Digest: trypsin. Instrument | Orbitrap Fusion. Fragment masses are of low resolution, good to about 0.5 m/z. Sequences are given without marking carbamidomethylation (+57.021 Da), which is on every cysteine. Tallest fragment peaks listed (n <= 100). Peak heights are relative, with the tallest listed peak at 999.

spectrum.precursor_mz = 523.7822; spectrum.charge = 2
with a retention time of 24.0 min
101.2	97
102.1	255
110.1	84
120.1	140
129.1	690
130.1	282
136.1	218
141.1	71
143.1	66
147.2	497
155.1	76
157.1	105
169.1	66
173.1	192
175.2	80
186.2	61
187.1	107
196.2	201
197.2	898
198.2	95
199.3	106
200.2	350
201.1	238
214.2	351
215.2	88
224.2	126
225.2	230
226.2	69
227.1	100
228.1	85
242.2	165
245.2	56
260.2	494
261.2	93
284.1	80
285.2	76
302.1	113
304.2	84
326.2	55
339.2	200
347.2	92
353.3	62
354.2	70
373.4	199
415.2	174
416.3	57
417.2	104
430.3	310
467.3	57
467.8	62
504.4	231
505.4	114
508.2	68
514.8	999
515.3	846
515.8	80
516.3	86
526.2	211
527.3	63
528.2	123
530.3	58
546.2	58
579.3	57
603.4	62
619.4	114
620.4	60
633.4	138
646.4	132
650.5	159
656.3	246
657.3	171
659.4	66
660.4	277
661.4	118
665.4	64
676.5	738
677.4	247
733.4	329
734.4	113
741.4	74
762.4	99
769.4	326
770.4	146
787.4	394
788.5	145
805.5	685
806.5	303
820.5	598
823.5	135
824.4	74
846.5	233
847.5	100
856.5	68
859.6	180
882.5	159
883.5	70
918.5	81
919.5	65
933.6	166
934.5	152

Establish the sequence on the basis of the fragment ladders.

Precursor at m/z 523.7822 and 2+, hence neutral mass 1045.550 Da.

Reading the y ions from the C-terminus, with water plus a proton (19.018) as the start:
y1 147.2: +128.2 = K/Q
y2 260.2: +113.0 = L/I
y3 373.4: +113.2 = L/I
y4 504.4: +131.0 = M
y5 619.4: +115.0 = D
y6 676.5: +57.1 = G
y7 805.5: +129.0 = E
y8 918.5: +113.0 = L/I
MH+ minus the last y ion: 128.1 = K/Q

b series, read from the N-terminus, starting from a proton (1.007):
b2 242.2: +241.2 = a gap that fits K/Q + L/I (order open)
b(n) 787.4: +545.2 = an open gap
Interval from the last b ion to the full peptide (MH+ less H2O): 241.1 = a gap that fits K/Q + L/I (order open)

Peptide matched to the spectrum: QLEGDMLLK, computed mass 1045.548 Da. The masses do not tell L from I or K from Q, so that choice is not read from the ladders.

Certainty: 0.99
Fragment matches: 147.2: y1 +K, 260.2: y2 +L, 373.4: y3 +L, 504.4: y4 +M, 619.4: y5 +D, 676.5: y6 +G, 805.5: y7 +E, 918.5: y8 +L, 242.2: b2 +QL, 787.4: b7, 129.1: y1-H2O, 659.4: y6-NH3, 224.2: b2-H2O, 225.2: b2-NH3, 353.3: b3-H2O, 354.2: b3-NH3, 526.2: b5-NH3, 656.3: b6-H2O, 769.4: b7-H2O, 882.5: b8-H2O, 101.2: a1, 214.2: a2, 514.8: precursor-H2O^2, 527.3: b5-NH3 13C, 620.4: y5 13C, 677.4: y6 13C, 806.5: y7 13C